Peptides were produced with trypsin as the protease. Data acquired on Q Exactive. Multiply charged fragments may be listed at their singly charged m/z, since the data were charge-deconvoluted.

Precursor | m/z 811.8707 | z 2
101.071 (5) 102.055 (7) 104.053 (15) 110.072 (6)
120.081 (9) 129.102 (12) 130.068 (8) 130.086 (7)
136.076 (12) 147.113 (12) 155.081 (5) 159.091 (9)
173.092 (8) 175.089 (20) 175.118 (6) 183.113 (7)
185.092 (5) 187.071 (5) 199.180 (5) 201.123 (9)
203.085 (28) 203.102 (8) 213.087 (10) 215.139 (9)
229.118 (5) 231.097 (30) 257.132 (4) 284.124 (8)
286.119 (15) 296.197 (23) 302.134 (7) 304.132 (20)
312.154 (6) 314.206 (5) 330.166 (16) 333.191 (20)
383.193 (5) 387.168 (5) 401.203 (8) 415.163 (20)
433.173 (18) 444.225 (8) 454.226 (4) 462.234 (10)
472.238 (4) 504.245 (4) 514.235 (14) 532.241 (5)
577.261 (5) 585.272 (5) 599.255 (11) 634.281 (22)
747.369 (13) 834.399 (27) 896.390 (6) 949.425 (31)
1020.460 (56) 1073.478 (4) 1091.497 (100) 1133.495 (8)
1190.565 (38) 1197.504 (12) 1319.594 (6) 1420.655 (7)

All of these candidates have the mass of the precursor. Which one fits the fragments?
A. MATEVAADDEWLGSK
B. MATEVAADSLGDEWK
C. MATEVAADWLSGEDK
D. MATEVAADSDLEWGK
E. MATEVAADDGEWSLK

MATEVAADSLGDEWK, listed as B. Per candidate, the matched b and y ions number 12 for A, 16 for B, 12 for C, 13 for D and 12 for E.

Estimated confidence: almost certain
Matched peaks:
- 1091.50: y10+
- 1020.46: y9+
- 1190.57: y11+
- 949.43: y8+
- 231.10: internal TE
- 203.09: b2+
- 834.40: y7+
- 634.28: y5+
- 333.19: y2+
- 415.16: b4-H2O+
- 175.09: a2+
- 304.13: b3+
- 433.17: b4+
- 330.17: internal TEV
- 286.12: b3-H2O+
- 104.05: imm. M
- 514.24: b5-H2O+
- 747.37: y6+
- 147.11: y1+
- 129.10: y1-H2O+
- 462.23: y3+
- 213.09: internal TE-H2O
- 159.09: imm. W
- 201.12: internal SL
- 203.10: internal TE-CO
- 444.23: y3-H2O+
- 284.12: internal ATE-H2O
- 401.20: internal ATEV
- 173.09: internal AT
- 130.09: y1-NH3+
- 302.13: internal ATE
- 102.06: imm. E
- 1420.66: y13+
- 183.11: internal SL-H2O
- 312.15: internal TEV-H2O
- 229.12: internal EV
- 155.08: internal AT-H2O
- 585.27: b6-H2O+
- 187.07: internal AD
- 532.24: b5+
- 577.26: y4+
- 1073.48: y10-H2O+
- 504.25: a5+